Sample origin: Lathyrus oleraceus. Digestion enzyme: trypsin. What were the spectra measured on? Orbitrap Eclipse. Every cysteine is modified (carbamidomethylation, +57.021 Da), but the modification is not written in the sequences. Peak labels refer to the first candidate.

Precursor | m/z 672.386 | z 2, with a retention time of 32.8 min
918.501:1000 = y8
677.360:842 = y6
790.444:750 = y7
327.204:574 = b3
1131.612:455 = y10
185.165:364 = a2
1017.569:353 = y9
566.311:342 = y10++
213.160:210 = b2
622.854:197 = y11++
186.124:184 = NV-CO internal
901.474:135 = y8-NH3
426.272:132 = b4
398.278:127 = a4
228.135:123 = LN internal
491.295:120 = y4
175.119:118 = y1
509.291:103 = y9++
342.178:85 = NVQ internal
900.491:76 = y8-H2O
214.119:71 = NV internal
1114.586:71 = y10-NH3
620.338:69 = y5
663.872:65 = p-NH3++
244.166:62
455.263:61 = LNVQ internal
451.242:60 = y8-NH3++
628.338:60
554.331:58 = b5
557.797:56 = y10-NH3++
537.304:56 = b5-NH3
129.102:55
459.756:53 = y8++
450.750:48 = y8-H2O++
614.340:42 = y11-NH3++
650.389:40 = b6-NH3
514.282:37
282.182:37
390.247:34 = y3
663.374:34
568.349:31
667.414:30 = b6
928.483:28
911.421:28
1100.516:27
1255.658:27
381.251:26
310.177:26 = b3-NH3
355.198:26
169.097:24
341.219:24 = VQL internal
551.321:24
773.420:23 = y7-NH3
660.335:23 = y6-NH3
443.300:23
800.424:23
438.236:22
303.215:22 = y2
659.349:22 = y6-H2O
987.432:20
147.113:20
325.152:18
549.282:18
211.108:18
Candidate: VLNVQLGETSKR - almost certain, 99%
Theoretical neutral mass: 1342.7569 Da; Explained intensity: 91%; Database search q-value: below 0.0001